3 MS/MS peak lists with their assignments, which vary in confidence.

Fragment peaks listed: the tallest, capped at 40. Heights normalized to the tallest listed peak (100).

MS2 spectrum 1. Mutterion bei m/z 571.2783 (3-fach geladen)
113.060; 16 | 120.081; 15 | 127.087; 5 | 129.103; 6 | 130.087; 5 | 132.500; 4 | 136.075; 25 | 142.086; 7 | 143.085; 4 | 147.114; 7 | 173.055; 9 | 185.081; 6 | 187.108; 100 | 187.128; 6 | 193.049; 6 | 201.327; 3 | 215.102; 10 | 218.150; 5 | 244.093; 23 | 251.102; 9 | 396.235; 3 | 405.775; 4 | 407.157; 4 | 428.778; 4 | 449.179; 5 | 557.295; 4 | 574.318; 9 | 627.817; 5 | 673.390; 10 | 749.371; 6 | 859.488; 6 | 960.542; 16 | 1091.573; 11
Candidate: DVDGAYMTK(cm)VDLQAK
Assignment confidence: 75%
Also possible: another sequence or form, 25%
Annotation:
| m/z | ion |
|---|---|
| 187.108 | a(2) |
| 136.075 | Imm-Y |
| 244.093 | internal DGA |
| 960.542 | y(8) |
| 1091.573 | y(9) |
| 673.390 | y(6) |
| 215.102 | b(2) |
| 574.318 | y(5) |
| 173.055 | internal DG |
| 147.114 | y(1) |
| 859.488 | y(7) |
| 129.103 | y(1)-H2O |
| 749.371 | y(13)++ |
| 218.150 | y(2) |
| 130.087 | y(1)-NH3 |
| 627.817 | y(10)++ |
| 557.295 | y(5)-NH3 |
| 407.157 | internal DGAY |

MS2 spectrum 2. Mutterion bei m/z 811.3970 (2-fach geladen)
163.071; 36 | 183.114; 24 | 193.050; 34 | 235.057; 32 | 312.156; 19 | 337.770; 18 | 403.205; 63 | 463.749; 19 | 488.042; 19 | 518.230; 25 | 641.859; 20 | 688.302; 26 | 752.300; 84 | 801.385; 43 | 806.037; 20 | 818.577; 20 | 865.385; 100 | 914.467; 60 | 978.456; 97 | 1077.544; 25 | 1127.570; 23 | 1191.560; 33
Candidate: ISETNVILSM(ox)DNNR
Assignment confidence: 99%
Also possible: none
Annotation:
| m/z | ion |
|---|---|
| 865.385 | y(7) |
| 978.456 | y(8) |
| 752.300 | y(6) |
| 403.205 | y(3) |
| 914.467 | y(8)-CH4SO |
| 801.385 | y(7)-CH4SO |
| 1191.560 | y(10) |
| 688.302 | y(6)-CH4SO |
| 518.230 | y(4) |
| 1077.544 | y(9) |
| 183.114 | b(2)-H2O |
| 312.156 | b(3)-H2O |

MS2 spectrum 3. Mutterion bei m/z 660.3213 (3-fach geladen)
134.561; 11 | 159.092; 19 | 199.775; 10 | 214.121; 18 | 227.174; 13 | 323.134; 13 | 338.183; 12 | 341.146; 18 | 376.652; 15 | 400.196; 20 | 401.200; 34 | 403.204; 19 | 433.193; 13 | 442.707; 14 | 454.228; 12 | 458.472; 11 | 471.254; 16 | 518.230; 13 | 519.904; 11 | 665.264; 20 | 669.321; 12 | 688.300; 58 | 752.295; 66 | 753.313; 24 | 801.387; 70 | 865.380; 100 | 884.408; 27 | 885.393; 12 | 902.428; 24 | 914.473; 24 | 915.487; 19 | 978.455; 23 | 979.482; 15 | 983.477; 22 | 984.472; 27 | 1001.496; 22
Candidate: QTQISETNVILSM(ox)DNNR
Assignment confidence: 99%
Also possible: none
Annotation:
| m/z | ion |
|---|---|
| 865.380 | y(7) |
| 801.387 | y(7)-CH4SO |
| 752.295 | y(6) |
| 688.300 | y(6)-CH4SO |
| 884.408 | b(8)-H2O |
| 984.472 | b(9)-H2O isotope |
| 978.455 | y(8) |
| 983.477 | b(9)-H2O |
| 665.264 | y(5) |
| 403.204 | y(3) |
| 341.146 | b(3)-NH3 |
| 471.254 | b(4) |
| 376.652 | y(6)++ |
| 433.193 | y(7)++ |
| 518.230 | y(4) |
| 227.174 | internal IL |
| 454.228 | b(4)-NH3 |
| 885.393 | b(8)-NH3 |
| 669.321 | b(6)-H2O |

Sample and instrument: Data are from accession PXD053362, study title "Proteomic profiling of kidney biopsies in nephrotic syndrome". The analysed material came from Homo sapiens. Proteolytic enzyme: trypsin. Run on Orbitrap Exploris 480, fragmented with HCD.